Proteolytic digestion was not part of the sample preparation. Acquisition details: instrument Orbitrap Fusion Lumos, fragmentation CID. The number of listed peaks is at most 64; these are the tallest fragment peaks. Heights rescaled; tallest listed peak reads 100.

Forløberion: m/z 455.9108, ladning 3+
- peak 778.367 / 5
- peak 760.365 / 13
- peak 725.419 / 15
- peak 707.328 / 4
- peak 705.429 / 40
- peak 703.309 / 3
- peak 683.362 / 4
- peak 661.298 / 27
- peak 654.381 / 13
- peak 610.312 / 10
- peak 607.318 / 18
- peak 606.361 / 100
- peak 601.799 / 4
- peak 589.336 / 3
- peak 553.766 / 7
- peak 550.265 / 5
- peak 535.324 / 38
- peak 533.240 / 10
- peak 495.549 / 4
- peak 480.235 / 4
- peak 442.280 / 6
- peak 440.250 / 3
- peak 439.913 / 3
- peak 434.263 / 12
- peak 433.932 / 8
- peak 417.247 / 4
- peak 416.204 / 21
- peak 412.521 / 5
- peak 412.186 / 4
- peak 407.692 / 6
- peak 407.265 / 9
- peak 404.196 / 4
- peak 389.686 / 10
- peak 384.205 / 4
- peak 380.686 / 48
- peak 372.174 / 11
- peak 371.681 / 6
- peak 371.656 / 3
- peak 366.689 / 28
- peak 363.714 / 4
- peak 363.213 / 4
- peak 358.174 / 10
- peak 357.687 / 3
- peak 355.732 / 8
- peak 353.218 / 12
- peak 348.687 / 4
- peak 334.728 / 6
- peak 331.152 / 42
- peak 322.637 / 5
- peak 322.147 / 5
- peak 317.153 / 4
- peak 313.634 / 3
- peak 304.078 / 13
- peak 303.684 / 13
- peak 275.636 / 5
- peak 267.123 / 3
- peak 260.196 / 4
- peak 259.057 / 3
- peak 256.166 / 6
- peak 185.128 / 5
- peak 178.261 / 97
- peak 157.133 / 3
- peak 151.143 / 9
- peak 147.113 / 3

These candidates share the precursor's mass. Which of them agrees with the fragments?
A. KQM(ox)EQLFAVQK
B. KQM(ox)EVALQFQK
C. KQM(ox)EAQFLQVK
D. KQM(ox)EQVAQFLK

D, which is KQM(ox)EQVAQFLK.

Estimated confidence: 99%
Matched peaks: y5 (606.36); b6²⁺ (380.69); b5²⁺ (331.15); y6 (705.43); y4 (535.32); b5 (661.30); b7²⁺ (416.20); y5²⁺ (303.68); b6 (760.37); y6²⁺ (353.22); b6-NH3²⁺ (372.17); b10²⁺ (610.31); b4 (533.24); y3 (407.27); b9²⁺ (553.77); b6-H2O²⁺ (371.68); b7-NH3²⁺ (407.69); b5-NH3²⁺ (322.64); b5-H2O²⁺ (322.15); b8²⁺ (480.24); b3 (404.20); y7²⁺ (417.25); y2 (260.20); b10-NH3²⁺ (601.80); p²⁺ (683.36); y5-NH3 (589.34); y1 (147.11); b4²⁺ (267.12)